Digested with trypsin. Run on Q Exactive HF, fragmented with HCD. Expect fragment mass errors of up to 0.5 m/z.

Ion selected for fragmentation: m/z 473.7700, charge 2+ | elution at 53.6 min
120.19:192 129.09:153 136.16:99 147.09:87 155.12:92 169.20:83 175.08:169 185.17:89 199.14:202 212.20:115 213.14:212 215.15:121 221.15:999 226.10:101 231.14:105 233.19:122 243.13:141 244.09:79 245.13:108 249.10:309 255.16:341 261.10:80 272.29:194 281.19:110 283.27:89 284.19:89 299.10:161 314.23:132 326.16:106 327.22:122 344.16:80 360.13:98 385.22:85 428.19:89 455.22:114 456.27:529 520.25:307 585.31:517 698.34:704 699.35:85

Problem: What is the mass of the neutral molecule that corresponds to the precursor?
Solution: The m/z less the proton mass (1.00728), all multiplied by 2, is 945.525 Da.

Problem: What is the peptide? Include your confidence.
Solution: TFLEALPR (prob. 99%)

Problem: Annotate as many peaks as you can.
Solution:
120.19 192 imm F
129.09 153 n/a
136.16 99 n/a
147.09 87 n/a
155.12 92 n/a
169.20 83 n/a
175.08 169 y(1)
185.17 89 n/a
199.14 202 n/a
212.20 115 n/a
213.14 212 n/a
215.15 121 n/a
221.15 999 a(2)
226.10 101 n/a
231.14 105 b(2)-H2O
233.19 122 n/a
243.13 141 n/a
244.09 79 n/a
245.13 108 n/a
249.10 309 b(2)
255.16 341 y(2)-NH3
261.10 80 n/a
272.29 194 y(2)
281.19 110 n/a
283.27 89 n/a
284.19 89 n/a
299.10 161 n/a
314.23 132 n/a
326.16 106 n/a
327.22 122 n/a
344.16 80 b(3)-H2O
360.13 98 n/a
385.22 85 y(3)
428.19 89 n/a
455.22 114 n/a
456.27 529 y(4)
520.25 307 n/a
585.31 517 y(5)
698.34 704 y(6)
699.35 85 y(6) 13C

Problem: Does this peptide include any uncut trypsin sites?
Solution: No missed cleavages.

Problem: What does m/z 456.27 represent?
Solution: m/z 456.27, ion y(4), the last 4 residues (ALPR), charge 1+.

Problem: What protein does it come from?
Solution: Isoform B of Caspase-10 (CASP10, Q92851-2), residues 222 to 229.

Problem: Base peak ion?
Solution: At m/z 221.15 the ion is a(2), which denotes the first 2 residues (TF), charge 1+, minus CO.